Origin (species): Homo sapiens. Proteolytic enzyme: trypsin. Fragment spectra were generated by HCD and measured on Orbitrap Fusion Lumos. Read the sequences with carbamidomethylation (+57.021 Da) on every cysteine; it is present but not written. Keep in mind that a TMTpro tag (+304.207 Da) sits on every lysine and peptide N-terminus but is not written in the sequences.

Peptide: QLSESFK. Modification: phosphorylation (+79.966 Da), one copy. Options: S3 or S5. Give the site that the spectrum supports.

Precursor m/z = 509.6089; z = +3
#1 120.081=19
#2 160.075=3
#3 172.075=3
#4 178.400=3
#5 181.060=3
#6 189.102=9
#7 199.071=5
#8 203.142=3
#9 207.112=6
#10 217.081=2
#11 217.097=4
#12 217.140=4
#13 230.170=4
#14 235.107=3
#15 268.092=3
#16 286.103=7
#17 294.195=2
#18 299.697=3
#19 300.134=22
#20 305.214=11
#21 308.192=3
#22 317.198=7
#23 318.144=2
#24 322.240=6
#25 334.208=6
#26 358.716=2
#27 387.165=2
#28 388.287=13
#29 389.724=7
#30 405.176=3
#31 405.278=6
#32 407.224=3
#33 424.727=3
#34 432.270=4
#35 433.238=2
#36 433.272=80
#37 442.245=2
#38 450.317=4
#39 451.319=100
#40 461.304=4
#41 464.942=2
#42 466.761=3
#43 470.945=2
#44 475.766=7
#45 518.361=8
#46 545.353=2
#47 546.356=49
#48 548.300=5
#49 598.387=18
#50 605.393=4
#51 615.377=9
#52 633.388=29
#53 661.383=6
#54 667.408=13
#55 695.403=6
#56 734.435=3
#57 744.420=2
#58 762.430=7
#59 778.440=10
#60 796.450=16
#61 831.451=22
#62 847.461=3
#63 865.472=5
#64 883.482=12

The observation of b3 at 633.388 and b4 at 762.430 is consistent with S5 and inconsistent with S3. QLSES[+79.9663]FK, modified at S5.

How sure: high, 99%
Annotated peaks: 120.081: immonium F, 199.071: int SE-H2O, 217.081: int SE, 299.697: y2++, 305.214: whole tag, 334.208: y3-H3PO4++, 405.278: a1, 433.272: b1, 442.245: y5-H3PO4++, 451.319: y1, 518.361: a2, 546.356: b2, 598.387: y2, 605.393: a3, 615.377: b3-H2O, 633.388: b3, 667.408: y3-H3PO4, 734.435: a4, 744.420: b4-H2O, 762.430: b4, 796.450: y4-H3PO4, 831.451: b5-H3PO4, 883.482: y5-H3PO4